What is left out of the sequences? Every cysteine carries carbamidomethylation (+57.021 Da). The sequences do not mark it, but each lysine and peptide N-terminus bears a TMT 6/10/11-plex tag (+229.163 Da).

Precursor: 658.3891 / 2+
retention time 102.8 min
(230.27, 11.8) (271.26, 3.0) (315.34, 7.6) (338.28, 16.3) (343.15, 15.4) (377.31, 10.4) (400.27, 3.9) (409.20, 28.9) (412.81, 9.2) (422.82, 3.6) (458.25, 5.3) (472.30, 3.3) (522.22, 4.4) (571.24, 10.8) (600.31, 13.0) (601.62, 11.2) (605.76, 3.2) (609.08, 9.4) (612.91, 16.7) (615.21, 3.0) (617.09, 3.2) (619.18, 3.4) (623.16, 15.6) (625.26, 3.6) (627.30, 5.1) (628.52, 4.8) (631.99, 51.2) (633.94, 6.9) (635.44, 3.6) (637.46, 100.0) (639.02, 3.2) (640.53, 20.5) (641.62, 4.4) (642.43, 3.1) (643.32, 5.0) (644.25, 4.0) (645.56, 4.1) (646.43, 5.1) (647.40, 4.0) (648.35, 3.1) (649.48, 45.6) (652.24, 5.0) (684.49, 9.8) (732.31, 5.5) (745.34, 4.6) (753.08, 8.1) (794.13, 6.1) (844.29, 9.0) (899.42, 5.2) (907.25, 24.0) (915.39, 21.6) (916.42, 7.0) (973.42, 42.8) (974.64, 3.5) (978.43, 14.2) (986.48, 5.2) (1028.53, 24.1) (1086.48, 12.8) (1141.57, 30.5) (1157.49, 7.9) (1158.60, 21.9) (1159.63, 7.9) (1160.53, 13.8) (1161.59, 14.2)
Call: LGGNICALLR (0.99)
PTMs: only the fixed ones
Error: -0.6 ppm
Explained intensity: 28%
Backbone bonds with an ion: 7 of 9
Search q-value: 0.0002
Species: Mus musculus
Order taken from the database: G3-N4, I5-C6
Identified fragments: 472.30 is y(4) | 745.34 is y(6) | 973.42 is y(9) | 343.15 is b(1) | 400.27 is b(2) | 571.24 is b(4) | 844.29 is b(6) | 915.39 is b(7) | 1028.53 is b(8) | 1141.57 is b(9) | 615.21 is y(5)-NH3 | 899.42 is y(8)-NH3 | 649.48 is precursor-H2O²⁺

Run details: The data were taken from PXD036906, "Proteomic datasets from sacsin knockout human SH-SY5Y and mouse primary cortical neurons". Organism(s): Mus musculus. Digestion was done with trypsin. Fragment ions were generated by CID. Fragment tolerance: 0.5 m/z.